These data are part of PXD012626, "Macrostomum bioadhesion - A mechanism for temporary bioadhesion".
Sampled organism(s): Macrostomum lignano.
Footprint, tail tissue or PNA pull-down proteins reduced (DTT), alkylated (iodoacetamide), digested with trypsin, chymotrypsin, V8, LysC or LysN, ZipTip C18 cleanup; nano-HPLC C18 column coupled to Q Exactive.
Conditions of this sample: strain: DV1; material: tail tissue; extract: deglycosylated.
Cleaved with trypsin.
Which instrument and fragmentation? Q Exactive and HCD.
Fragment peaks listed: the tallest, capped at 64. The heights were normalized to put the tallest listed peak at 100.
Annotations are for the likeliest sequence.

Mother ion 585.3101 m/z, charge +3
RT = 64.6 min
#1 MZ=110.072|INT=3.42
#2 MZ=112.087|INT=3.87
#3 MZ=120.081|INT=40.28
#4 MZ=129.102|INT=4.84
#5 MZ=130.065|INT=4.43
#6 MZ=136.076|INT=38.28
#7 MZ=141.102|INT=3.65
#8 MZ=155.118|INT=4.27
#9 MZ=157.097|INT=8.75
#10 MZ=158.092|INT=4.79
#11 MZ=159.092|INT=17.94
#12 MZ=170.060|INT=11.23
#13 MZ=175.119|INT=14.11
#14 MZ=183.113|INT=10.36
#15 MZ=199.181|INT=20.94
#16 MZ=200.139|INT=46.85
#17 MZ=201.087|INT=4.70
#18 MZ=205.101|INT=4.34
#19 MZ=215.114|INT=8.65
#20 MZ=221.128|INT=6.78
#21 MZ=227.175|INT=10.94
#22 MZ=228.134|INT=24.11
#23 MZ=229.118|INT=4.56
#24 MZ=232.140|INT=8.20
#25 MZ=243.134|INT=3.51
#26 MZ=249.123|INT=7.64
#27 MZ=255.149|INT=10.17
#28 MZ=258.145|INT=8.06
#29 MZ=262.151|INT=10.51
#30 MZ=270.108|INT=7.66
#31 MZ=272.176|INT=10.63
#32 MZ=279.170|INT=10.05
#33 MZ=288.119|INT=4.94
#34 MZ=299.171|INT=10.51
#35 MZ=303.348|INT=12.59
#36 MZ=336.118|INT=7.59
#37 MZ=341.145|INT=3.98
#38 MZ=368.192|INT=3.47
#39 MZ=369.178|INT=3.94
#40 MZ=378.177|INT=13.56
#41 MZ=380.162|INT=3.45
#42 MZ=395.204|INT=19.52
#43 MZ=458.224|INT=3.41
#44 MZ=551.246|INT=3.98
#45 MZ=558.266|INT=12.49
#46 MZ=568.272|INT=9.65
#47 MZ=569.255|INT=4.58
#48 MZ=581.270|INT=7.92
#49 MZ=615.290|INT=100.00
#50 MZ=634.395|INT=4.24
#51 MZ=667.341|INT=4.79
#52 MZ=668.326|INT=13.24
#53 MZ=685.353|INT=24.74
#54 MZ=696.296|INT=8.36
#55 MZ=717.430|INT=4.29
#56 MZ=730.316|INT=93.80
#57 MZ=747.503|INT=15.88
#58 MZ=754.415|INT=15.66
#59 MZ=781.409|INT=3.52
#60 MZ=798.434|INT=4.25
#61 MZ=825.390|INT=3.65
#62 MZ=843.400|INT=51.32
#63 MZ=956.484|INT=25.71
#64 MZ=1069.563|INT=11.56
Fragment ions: 175.12 is y1 +R; 232.14 is y2 +G; 395.20 is y3 +Y; 558.27 is y4 +Y; 615.29 is y5 +G; 730.32 is y6 +D; 843.40 is y7 +L; 956.48 is y8 +L; 1069.56 is y9 +L; 228.13 is b2 +NL; 299.17 is b3 +A; 685.35 is b7; 798.43 is b8 +L; 158.09 is y1-NH3; 215.11 is y2-NH3; 378.18 is y3-NH3; 825.39 is y7-H2O; 568.27 is b6-H2O; 569.26 is b6-NH3; 667.34 is b7-H2O; 668.33 is b7-NH3; 781.41 is b8-NH3; 200.14 is a2; 199.18 is internal LL-CO; 201.09 is internal AE; 227.18 is internal LL; 229.12 is internal LD; 258.15 is internal SAV; 270.11 is internal AES-H2O; 288.12 is internal AES; 336.12 is internal DGY; 112.09 is immonium R-NH3; 136.08 is immonium Y
Assignment: NLAESAVLLLDGYYGR
Probability correct: 0.98
Modified residues: none
Formula: C79H124N20O25
Precursor error: +2.2 ppm
Backbone bonds with an ion: 11 of 15
Measured neutral mass: 1752.908 Da
Order taken from the database: N1-L2, E4-V7